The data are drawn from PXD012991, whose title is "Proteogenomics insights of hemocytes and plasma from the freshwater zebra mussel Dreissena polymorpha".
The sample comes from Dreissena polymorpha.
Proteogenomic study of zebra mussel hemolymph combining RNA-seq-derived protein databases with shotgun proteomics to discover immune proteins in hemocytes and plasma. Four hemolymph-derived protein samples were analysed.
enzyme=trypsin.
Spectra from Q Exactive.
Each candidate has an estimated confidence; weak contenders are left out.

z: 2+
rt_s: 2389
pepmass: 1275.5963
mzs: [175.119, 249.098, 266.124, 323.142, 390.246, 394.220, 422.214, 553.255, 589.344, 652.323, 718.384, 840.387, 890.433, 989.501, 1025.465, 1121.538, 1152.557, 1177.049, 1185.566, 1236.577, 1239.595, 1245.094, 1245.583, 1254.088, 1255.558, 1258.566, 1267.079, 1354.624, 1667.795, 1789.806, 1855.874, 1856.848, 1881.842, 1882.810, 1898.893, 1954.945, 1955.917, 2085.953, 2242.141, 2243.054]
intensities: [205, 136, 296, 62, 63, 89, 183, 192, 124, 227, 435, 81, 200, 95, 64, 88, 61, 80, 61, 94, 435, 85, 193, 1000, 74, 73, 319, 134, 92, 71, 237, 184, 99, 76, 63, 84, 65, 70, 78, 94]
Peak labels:
ion	m/z
y1+	175.119
y3+	390.246
y5+	589.344
y6+	718.384
y8+	890.433
y9+	989.501
y10+	1152.557
y11+	1239.595
y12+	1354.624
b2+	266.124
b3+	323.142
b4+	422.214
b5+	553.255
b6+	652.323
b8+	840.387
b10+	1025.465
y17-NH3+	1881.842
b2-NH3+	249.098
a4+	394.220
precursor-NH3++	1267.079
Interpretation: HQGVMVGMGQK[+43.0058]DSYVGDEAQSKR
ID confidence: fairly confident, 90%
Chemical formula: C104H168N34O37S2; Monoisotopic mass: 2549.1751 Da; Intensity explained: 55%; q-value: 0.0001; Observed mass: 2549.178 Da; Stretches of unproven order: H1-Q2, G7-M8, G9-Q10, G16-D17, A19-Q20, S21-K22